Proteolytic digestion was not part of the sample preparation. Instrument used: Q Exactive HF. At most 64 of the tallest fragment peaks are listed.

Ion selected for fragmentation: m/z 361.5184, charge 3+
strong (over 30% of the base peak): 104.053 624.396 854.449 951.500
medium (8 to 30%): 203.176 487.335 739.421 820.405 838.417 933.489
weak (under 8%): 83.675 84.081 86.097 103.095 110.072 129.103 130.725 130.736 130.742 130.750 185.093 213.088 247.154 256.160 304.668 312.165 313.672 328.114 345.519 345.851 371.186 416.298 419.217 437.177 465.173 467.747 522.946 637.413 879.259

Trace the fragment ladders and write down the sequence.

The neutral mass is 1081.533 Da for the 3+ precursor at m/z 361.5184.

y ladder (C-terminus first), start = water + proton (19.018):
y(n) 416.298: +397.280 = a gap of unknown composition
y(n) 487.335: +71.037 = A
y(n) 624.396: +137.061 = H
y(n) 739.421: +115.025 = D
y(n) 854.449: +115.028 = D
y(n) 951.500: +97.051 = P
The last y ion falls 131.04 short of MH+, which corresponds to M

What the steps support is MPDDHA{397.280}; they leave the rest open.

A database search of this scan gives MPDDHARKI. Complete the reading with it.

397.280 Da is RKI, whose residues add up to 397.280.
Calculated mass 1081.534 Da; observed 1081.533 Da.

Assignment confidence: confident
Matched peaks:
immonium K-NH3	84.08
immonium L/I	86.10
immonium M	104.05
immonium H	110.07
int. PD-CO	185.09
int. PD	213.09
int. PDD	328.11
y3	416.30
y7-NH3++	419.22
int. PDDH	465.17
y4	487.34
y5	624.40
y6	739.42
y7	854.45
y8-H2O	933.49
y8	951.50